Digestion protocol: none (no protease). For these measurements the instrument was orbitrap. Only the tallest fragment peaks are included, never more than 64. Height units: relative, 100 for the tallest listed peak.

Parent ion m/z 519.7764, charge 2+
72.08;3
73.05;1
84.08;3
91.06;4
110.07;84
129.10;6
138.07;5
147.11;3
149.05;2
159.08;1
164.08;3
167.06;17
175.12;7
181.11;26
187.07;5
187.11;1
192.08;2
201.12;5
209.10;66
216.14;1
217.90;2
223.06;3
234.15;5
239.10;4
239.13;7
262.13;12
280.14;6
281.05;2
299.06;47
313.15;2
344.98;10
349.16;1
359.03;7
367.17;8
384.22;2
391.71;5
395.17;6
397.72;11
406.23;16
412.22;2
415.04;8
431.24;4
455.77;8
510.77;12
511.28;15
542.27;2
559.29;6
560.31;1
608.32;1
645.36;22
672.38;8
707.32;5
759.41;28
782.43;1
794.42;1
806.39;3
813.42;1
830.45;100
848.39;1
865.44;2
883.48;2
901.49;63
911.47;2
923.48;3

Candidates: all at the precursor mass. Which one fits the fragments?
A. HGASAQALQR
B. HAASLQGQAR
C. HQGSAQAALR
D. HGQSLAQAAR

B: HAASLQGQAR. Totals of matched b and y ions: 2 for A, 11 for B, 2 for C and 3 for D.

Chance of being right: 99%
Identified fragments:
mz,ion
175.12,y1
431.24,y4
559.29,y5
672.38,y6
759.41,y7
830.45,y8
901.49,y9
209.10,b2
280.14,b3
367.17,b4
608.32,b6
542.27,y5-NH3
813.42,y8-NH3
883.48,y9-H2O
262.13,b3-H2O
349.16,b4-H2O
181.11,a2
510.77,precursor-H2O^2+
159.08,internal AS
201.12,internal SL
110.07,imm. H
511.28,precursor-H2O^2+ iso1